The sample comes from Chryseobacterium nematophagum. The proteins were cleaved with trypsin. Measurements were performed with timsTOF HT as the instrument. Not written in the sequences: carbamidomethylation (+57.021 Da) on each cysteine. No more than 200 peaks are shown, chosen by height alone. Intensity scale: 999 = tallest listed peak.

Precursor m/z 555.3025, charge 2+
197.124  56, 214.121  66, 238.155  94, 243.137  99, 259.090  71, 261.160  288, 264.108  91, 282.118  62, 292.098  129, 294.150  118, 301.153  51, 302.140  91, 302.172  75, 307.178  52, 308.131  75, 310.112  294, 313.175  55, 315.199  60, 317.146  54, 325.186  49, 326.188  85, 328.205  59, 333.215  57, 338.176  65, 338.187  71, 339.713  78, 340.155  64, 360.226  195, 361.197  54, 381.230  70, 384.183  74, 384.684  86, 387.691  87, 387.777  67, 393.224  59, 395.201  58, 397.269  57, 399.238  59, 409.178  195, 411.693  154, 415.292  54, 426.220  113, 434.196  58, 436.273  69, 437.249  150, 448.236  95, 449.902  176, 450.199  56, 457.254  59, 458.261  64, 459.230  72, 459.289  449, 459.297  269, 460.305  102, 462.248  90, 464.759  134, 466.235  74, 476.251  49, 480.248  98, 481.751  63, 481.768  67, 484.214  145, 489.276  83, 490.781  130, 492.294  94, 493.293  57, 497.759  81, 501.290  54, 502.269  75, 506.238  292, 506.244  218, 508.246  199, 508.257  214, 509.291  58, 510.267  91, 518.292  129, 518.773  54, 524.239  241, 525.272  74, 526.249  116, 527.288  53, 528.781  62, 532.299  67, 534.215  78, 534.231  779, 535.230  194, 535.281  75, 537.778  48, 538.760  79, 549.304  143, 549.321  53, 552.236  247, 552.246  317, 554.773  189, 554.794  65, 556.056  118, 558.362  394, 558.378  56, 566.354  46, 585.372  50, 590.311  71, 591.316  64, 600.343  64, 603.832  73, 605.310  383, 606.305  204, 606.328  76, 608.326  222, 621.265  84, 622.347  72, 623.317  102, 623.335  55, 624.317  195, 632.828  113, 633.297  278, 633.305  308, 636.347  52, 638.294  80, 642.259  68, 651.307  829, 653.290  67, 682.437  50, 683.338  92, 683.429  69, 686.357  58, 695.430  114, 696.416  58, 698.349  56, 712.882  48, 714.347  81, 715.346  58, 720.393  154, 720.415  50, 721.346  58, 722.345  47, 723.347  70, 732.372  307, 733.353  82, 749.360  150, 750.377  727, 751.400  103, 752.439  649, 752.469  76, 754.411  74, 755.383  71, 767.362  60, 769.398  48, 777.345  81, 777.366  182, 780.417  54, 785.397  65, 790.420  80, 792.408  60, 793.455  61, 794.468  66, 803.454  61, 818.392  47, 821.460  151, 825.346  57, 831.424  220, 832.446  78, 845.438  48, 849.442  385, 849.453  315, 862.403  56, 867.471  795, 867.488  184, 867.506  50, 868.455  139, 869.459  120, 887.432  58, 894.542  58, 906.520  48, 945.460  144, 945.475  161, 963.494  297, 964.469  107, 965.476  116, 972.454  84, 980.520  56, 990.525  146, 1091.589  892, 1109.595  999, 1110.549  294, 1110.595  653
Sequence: ELDGHVVVNK [confident, 99%]
PTMs: none | Formula: C48H80N14O16 | Monoisotopic mass: 1108.5877 Da | Precursor mass error: +2.5 ppm | Explained intensity: 38% | Cleavages seen: 9 of 9 | Observed mass: 1108.590 Da | Residues the ladder does not order: none
Marked peaks: 243.137 -> b(2), 261.160 -> y(2), 340.155 -> b(3)-18, 360.226 -> y(3), 393.224 -> int GHVV, 459.289 -> y(4), 481.768 -> y(9)-18^2+, 490.781 -> y(9)^2+, 534.231 -> b(5)-18, 535.230 -> b(5)-18 iso1, 552.246 -> b(5), 558.362 -> y(5), 623.317 -> a(6), 633.297 -> b(6)-18, 651.307 -> b(6), 695.430 -> y(6), 732.372 -> b(7)-18, 750.377 -> b(7), 752.439 -> y(7), 831.424 -> b(8)-18, 849.442 -> b(8), 849.453 -> y(8)-18, 867.471 -> y(8), 945.475 -> b(9)-18, 963.494 -> b(9), 1109.595 -> p, 1110.595 -> p iso1